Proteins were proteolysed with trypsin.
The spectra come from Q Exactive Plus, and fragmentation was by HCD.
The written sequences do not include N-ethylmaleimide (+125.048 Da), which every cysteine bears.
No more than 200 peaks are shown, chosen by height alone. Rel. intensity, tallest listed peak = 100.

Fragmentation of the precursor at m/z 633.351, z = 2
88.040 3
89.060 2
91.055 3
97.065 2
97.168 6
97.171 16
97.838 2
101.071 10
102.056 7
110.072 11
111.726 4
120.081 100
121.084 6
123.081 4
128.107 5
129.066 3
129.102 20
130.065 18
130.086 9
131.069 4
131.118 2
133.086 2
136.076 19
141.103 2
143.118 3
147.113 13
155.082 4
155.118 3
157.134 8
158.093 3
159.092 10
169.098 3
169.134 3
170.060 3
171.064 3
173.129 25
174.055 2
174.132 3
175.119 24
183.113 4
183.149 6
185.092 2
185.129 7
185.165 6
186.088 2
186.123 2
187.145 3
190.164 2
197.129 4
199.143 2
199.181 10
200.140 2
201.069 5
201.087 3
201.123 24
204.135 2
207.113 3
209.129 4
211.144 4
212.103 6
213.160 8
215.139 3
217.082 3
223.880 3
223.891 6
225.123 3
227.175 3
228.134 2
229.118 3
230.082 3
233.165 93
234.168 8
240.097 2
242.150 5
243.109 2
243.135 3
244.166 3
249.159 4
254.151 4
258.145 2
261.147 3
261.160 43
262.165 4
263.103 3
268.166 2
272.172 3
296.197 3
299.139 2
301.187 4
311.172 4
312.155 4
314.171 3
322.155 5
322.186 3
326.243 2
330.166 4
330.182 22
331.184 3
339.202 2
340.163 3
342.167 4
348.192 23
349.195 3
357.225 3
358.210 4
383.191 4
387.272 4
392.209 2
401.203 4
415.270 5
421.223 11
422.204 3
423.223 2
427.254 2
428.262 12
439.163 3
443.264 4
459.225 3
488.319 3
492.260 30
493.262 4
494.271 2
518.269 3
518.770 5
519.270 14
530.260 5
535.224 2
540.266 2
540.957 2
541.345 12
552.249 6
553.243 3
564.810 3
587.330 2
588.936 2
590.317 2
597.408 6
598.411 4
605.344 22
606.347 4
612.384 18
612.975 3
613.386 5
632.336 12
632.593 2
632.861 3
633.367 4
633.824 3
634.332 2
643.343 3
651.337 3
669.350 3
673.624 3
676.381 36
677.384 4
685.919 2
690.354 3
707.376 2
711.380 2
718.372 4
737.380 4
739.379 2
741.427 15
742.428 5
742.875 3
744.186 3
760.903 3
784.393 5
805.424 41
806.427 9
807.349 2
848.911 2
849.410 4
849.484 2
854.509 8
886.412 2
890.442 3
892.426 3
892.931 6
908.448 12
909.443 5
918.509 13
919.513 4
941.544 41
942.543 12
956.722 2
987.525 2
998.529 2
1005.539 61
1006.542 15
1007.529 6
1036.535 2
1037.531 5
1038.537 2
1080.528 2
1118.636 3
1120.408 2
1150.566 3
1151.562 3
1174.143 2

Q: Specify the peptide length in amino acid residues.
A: Its length is 11 residues.

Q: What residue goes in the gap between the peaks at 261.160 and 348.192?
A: A difference of 87.032 is observed; it matches serine (S), residue mass 87.032.

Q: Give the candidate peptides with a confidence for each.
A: FLSLEAIAVM[+15.9949]R [very strong, 99%]

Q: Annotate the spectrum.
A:
175.12,y1
322.16,y2
421.22,y3
492.26,y4
605.34,y5
676.38,y6
805.42,y7
918.51,y8
1005.54,y9
261.16,b2
348.19,b3
590.32,b5
158.09,y1-NH3
357.23,y3-CH4SO
428.26,y4-CH4SO
541.35,y5-CH4SO
612.38,y6-CH4SO
741.43,y7-CH4SO
854.51,y8-CH4SO
941.54,y9-CH4SO
987.53,y9-H2O
494.27,y9-H2O^2
330.18,b3-H2O
443.26,b4-H2O
643.34,b6-H2O
233.17,a2
157.13,internal-AI-CO
173.13,internal-LS-CO
183.11,internal-LS-H2O
185.13,internal-AI
201.09,internal-EA
201.12,internal-LS
215.14,internal-LE-CO
225.12,internal-LE-H2O
243.14,internal-LE
312.16,internal-SLE-H2O
314.17,internal-LEA
330.17,internal-SLE
401.20,internal-SLEA
427.25,internal-LEAI
102.06,imm. E
120.08,imm. F
121.08,imm. F isotope
174.13,internal-LS-CO isotope
234.17,a2 isotope
262.17,b2 isotope
331.18,b3-H2O isotope
349.20,b3 isotope
493.26,y4 isotope
606.35,y5 isotope
613.39,y6-CH4SO isotope
677.38,y6 isotope
742.43,y7-CH4SO isotope
806.43,y7 isotope
919.51,y8 isotope
942.54,y9-CH4SO isotope
1006.54,y9 isotope

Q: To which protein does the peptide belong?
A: Serine/threonine-protein kinase N (Pkn, A1Z7T0), residues 1085 to 1095; it is shared, with other genes numbering 1.